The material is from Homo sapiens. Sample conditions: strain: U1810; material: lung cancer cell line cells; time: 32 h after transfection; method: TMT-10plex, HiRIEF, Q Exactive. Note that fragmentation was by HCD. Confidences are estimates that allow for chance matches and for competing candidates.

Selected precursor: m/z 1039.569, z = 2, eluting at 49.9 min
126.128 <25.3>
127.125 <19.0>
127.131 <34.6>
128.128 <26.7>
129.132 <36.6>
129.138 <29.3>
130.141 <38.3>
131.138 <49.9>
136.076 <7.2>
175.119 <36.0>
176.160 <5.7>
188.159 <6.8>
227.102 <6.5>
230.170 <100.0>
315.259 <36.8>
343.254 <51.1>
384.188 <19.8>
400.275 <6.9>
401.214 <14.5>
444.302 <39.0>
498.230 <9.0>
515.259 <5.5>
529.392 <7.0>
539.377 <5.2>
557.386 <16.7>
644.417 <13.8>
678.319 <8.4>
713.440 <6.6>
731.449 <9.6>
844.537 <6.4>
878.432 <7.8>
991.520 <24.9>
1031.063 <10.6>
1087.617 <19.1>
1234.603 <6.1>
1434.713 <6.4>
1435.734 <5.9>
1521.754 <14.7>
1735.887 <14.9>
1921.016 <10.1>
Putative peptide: TKITISSLQDLSIYNPER (confidence 0.90)
Bond coverage: 10 of 17
Protein's organism: Homo sapiens
Observed mass: 2077.123 Da
Order not fixed by the main ion series: T1-I3, T4-I5, S7-L8, Q9-D10, S12-I13, P16-E17
Explained peaks: immonium Y = 136.076 | y1 = 175.119 | y3-NH3 = 384.188 | y3 = 401.214 | y4-NH3 = 498.230 | y4 = 515.259 | y5 = 678.319 | y7 = 878.432 | y8 = 991.520 | y10 = 1234.603 | y12 = 1434.713 | y13 = 1521.754 | y15 = 1735.887